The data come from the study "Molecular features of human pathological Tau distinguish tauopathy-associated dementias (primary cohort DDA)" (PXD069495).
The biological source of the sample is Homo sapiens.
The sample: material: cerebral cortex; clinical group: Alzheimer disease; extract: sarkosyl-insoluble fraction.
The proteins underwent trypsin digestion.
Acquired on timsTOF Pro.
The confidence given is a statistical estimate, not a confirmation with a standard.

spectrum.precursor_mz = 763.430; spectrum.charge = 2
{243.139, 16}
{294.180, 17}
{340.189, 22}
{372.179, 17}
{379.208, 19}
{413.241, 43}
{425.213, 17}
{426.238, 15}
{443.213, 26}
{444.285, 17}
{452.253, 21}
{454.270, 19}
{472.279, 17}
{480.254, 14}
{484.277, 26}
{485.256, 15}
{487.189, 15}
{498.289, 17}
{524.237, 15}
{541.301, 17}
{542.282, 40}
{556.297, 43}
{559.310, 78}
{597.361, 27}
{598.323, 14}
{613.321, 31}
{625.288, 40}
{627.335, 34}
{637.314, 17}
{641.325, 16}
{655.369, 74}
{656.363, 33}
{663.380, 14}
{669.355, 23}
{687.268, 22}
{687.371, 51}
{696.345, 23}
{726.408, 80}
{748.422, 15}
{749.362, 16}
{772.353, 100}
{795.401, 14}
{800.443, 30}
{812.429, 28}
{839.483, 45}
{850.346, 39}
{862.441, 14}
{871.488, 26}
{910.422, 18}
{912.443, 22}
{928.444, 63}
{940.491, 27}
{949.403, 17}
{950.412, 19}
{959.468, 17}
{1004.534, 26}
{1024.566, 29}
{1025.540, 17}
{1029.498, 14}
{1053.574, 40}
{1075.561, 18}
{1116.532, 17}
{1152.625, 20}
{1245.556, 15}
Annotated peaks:
- b7, 726.408
- y6, 559.310
- b6, 655.369
- y7, 687.371
- b8, 839.483
- int. IEAV, 413.241
- b5, 556.297
- y8, 800.443
- b10, 1024.566
- y5-H2O, 484.277
- y9, 871.488
- int. EIEA, 443.213
- y7-H2O, 669.355
- y12-H2O, 1152.625
- int. EIE, 372.179
- y6-H2O, 541.301
- b2, 243.139
- b4, 485.256
Rank 1: IEIEAVAIQGPLTTA
Match confidence: 99%
Other candidates: none
Modified residues: none
Molecular formula: C68H116N16O23
Calculated monoisotopic mass: 1524.8399 Da
Organism: Homo sapiens
Observed mass: 1524.845 Da
Peptide ends: one end was not made by the enzyme
Residues the ladder does not order: I1-E2, I3-E4, P11-A15